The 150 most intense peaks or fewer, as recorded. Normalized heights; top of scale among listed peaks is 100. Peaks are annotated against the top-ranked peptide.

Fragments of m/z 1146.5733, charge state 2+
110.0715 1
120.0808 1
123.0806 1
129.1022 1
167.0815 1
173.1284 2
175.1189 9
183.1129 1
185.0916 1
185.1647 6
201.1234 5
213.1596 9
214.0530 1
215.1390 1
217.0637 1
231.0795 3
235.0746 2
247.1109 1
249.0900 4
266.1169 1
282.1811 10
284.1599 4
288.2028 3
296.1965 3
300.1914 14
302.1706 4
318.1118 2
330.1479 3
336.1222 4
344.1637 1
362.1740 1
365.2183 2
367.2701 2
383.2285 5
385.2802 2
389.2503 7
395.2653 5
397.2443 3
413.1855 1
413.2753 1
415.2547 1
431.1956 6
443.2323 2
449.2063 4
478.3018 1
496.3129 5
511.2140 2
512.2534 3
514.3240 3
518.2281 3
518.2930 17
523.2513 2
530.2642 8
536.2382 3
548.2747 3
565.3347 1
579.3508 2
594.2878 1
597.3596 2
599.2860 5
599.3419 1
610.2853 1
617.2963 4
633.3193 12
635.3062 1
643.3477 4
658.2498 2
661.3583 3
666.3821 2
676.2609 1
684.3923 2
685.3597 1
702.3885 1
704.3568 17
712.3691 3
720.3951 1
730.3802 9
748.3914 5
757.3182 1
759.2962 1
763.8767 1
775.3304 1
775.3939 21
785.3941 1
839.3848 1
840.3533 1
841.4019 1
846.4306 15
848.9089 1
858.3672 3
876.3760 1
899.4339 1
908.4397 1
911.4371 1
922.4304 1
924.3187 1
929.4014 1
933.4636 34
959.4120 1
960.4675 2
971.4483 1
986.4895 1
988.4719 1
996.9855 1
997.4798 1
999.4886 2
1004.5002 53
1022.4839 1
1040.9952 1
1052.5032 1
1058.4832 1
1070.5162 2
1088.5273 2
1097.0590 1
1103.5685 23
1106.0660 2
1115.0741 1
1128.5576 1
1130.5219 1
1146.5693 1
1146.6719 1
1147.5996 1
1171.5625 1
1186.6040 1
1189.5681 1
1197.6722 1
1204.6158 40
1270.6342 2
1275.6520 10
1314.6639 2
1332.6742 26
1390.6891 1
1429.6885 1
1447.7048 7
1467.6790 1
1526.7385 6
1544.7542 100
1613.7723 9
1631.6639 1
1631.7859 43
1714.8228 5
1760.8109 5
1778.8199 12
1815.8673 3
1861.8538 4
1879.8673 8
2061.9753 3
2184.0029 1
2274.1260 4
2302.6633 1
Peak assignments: y16 at 1544.7542; y10 at 1004.5002; y17 at 1631.7859; y12 at 1204.6158; y9 at 933.4636; y14 at 1332.6742; y11 at 1103.5685; y7 at 775.3939; y6 at 704.3568; y4 at 518.2930; y8 at 846.4306; b3 at 300.1914; y18 at 1778.8199; y5 at 633.3193; b3-18 at 282.1811; y13 at 1275.6520; b7-18 at 730.3802; y1 at 175.1189; b2 at 213.1596; y17-18 at 1613.7723; y19 at 1879.8673; y15 at 1447.7048; y3 at 389.2503; y16-18 at 1526.7385; a2 at 185.1647; y18-64 at 1714.8228; b4-18 at 395.2653; int(LS) at 201.1234; b5-18 at 496.3129; y18-18 at 1760.8109; b7 at 748.3914; int(TM[+15.9949]S) at 336.1222; b6-18 at 643.3477; int(SLT) at 302.1706; int(TM[+15.9949]) at 249.0900; int(SLTM[+15.9949]) at 449.2063; int(SLT-18) at 284.1599; y19-18 at 1861.8538; b5 at 514.3240; b6 at 661.3583; y2 at 288.2028; int(TM[+15.9949]-18) at 231.0795; y21-18 at 2061.9753; y19-64 at 1815.8673; b6-64 at 597.3596; int(M[+15.9949]S) at 235.0746; a4 at 385.2802; b11-18 at 1070.5162; int(TM[+15.9949]S-18) at 318.1118; int(LS-28) at 173.1284; y14-18 at 1314.6639; b10-18 at 999.4886; b13-18 at 1270.6342; b9 at 960.4675; b7-64 at 684.3923; b11 at 1088.5273; b4 at 413.2753; y16-18^2 at 763.8767; int(LTM[+15.9949]-18) at 344.1637; int(LTM[+15.9949]) at 362.1740; int(LT) at 215.1390; int(LSLT) at 415.2547; y20^2 at 996.9855; y12-18 at 1186.6040; a7 at 720.3951; y10-18 at 986.4895; b12 at 1189.5681; y20-17^2 at 988.4719; int(LS-18) at 183.1129; int(SP) at 185.0916; int(SP-18) at 167.0815; precursor^2 at 1146.5693; y20^2 13C at 997.4798; b12-18 at 1171.5625; y15-18 at 1429.6885; int(M[+15.9949]S-18) at 217.0637
Assignment: VLSLTM[+15.9949]SPDGATVASAAADETLR (prob. 0.99)
Calculated mass: 2291.1315 Da | Error: +0.2 ppm | Share of listed intensity explained: 84% | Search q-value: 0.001 | Protein's organism: Homo sapiens | Residues the ladder does not order: V1-L2

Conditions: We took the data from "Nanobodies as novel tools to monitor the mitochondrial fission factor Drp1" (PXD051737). The origin of the sample is Homo sapiens. Recorded for this sample: strain: U2OS; material: cell lysate pull-down (bound fraction); extract: nanotrap immunoprecipitation. Proteins were digested with trypsin. Instrument used: Q Exactive HF. Fragment m/z values are singly charged equivalents where a charge could be assigned, and as recorded otherwise.